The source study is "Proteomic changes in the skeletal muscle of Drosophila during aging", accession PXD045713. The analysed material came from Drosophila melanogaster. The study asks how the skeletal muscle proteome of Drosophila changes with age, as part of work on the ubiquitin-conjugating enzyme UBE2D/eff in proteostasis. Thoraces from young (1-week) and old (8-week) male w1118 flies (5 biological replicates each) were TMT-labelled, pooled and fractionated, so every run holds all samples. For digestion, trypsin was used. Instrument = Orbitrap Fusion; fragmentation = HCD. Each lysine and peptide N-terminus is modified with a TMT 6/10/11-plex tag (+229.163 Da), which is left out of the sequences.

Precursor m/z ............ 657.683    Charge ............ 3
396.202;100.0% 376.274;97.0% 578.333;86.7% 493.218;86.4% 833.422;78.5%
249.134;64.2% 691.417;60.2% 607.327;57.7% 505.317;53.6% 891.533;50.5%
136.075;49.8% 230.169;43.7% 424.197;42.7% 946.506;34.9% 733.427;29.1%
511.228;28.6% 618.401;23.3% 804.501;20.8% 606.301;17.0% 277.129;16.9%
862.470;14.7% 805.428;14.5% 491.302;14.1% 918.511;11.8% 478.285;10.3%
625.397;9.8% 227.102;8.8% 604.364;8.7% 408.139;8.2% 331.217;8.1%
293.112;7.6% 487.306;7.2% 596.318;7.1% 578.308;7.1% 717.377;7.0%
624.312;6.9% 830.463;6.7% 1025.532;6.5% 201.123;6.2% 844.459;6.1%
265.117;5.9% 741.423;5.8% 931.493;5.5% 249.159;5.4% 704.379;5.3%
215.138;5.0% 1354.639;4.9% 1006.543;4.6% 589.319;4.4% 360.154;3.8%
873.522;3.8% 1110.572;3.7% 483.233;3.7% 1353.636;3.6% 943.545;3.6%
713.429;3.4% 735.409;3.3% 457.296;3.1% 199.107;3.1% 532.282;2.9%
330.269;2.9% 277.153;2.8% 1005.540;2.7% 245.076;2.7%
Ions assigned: y1 +K = 376.274, y2 +E = 505.317, y3 +L = 618.401, y4 +D = 733.427, y5 +E = 862.470, y6 +Y = 1025.532, b1 +T = 331.217, b2 +F = 478.285, b3 +E = 607.327, b4 +P = 704.379, b5 +E = 833.422, b6 +L = 946.506, b9 +YED = 1353.636, y2-H2O = 487.306, y5-H2O = 844.459, b3-H2O = 589.319, a5 = 805.428, a6 = 918.511, internal YED = 408.139, imm Y = 136.075, whole tag = 230.169, b9 isotope = 1354.639
Possible peptides:
- TFEPELYEDLEK, 99%
Elemental formula: C85[13C]8H141N15[15N]2O29; Protein: Sideroflexin-2 (Sfxn2, Q9VVW3); Taxon: Drosophila melanogaster; Order not fixed by the main ion series: none